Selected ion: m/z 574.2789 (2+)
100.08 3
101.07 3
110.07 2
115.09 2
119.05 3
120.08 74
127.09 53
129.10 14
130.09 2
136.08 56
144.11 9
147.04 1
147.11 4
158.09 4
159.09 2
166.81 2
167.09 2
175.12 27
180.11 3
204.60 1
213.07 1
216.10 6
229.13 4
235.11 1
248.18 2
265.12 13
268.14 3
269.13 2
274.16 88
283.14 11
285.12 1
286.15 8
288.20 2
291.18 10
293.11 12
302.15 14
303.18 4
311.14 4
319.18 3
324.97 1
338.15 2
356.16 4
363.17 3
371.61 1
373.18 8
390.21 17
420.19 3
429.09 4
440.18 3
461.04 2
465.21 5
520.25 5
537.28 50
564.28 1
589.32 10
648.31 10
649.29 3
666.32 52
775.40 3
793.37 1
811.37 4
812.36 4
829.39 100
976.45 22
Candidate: [Carbamyl]-KFYEFSQR, very high
Modifications: carbamylation on the N-terminus | Chemical formula: C53H74N14O15 | Intensity explained: 70% | Residues the ladder does not order: none
Fragment ions: 829.39 y6+ | 120.08 imm(F) | 136.08 imm(Y) | 666.32 y5+ | 537.28 y4+ | 175.12 y1+ | 976.45 y7+ | 390.21 y3+ | 302.15 b2-NH3+ | 265.12 internal-YE-CO | 293.11 internal-YE | 283.14 internal-FY-CO | 648.31 y5-H2O+ | 291.18 a2+ | 144.11 a1+ | 286.15 y2-NH3+ | 373.18 y3-NH3+ | 216.10 internal-SQ | 465.21 b3-NH3+ | 520.25 y4-NH3+ | 812.36 y6-NH3+ | 303.18 y2+ | 811.37 y6-H2O+ | 158.09 y1-NH3+ | 311.14 internal-FY | 440.18 internal-FYE | 363.17 internal-FSQ | 319.18 b2+ | 101.07 imm(Q) | 649.29 y5-NH3+ | 235.11 internal-FS

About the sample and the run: The origin of the sample is Homo sapiens. The sample: clinical group: histologically normal; time: adult; material: monocytes; extract: SDS-PAGE gel protein fractionation; method: gel fractionation, LTQ Orbitrap Velos; fraction: 17. Digest: trypsin. Fragmentation technique: HCD.